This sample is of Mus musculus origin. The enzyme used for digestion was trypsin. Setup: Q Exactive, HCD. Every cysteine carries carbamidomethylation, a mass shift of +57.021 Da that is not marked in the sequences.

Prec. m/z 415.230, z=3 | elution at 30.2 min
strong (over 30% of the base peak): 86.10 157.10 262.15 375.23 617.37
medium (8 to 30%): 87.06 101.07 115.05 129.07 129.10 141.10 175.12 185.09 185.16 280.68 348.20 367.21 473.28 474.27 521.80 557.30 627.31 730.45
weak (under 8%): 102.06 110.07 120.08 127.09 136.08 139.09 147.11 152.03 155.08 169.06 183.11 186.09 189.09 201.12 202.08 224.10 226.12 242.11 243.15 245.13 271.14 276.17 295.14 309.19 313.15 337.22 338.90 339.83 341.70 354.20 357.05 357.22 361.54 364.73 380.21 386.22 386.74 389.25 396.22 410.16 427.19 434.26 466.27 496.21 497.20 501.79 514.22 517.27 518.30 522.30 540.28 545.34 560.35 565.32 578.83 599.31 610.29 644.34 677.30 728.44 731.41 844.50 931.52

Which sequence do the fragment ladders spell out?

Precursor m/z 415.230, charge 3+, neutral mass 1242.668 Da.

y ladder, read from the C-terminal end, beginning with water plus a proton (19.018):
y1 175.12: +156.10 = R
y2 262.15: +87.03 = S
y3 375.23: +113.08 = L/I
y? 617.37: +242.14 = a gap consistent with E + L/I, or K + N
y? 730.45: +113.08 = L/I
y? 844.50: +114.05 = N
Difference between MH+ and the last y ion: 399.18 = an open gap

Starting from a proton (1.007), the b series reads from the N-terminus:
b2 185.09: +184.08 = a gap consistent with P + S
b3 242.11: +57.02 = G
b4 313.15: +71.04 = A
b6 514.22: +201.07 = a gap consistent with N + S
b7 627.31: +113.09 = L/I

The complement of y 844.50 lies 87.03 from b 313.15: S

That gives <184.08>GASNL<242.14>LSR; these steps do not settle the rest. L = Leu or Ile.

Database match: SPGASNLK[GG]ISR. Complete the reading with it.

Gap 184.08 -> SP (184.085)
Gap 242.14 -> K[GG] (242.138)
Calculated mass 1242.668 Da; observed 1242.668 Da.

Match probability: 99%
Fragment assignments:
| m/z | ion |
|---|---|
| 375.23 | y3 |
| 86.10 | imm. L/I |
| 262.15 | y2 |
| 157.10 | a2 |
| 617.37 | y4 |
| 175.12 | y1 |
| 87.06 | imm. N |
| 185.09 | b2 |
| 730.45 | y5 |
| 129.07 | int(GA) |
| 101.07 | int(GA-CO) |
| 557.30 | int(SNLK[GG]) |
| 627.31 | b7 |
| 386.22 | y10 3+ |
| 514.22 | b6 |
| 242.11 | b3 |
| 357.22 | y3-H2O |
| 313.15 | b4 |
| 540.28 | int(PGASNL) |
| 578.83 | y10 2+ |
| 309.19 | y4 2+ |
| 496.21 | b6-H2O |
| 226.12 | int(PGA) |
| 427.19 | int(PGASN) |
| 201.12 | int(IS) |
| 155.08 | int(PG) |
| 501.79 | y8 2+ |
| 466.27 | y7 2+ |
| 202.08 | int(SN) |
| 183.11 | int(IS-H2O) |
| 844.50 | y6 |
| 599.31 | a7 |
| 295.14 | b4-H2O |
| 224.10 | b3-H2O |
| 245.13 | y2-NH3 |
| 127.09 | int(PG-CO) |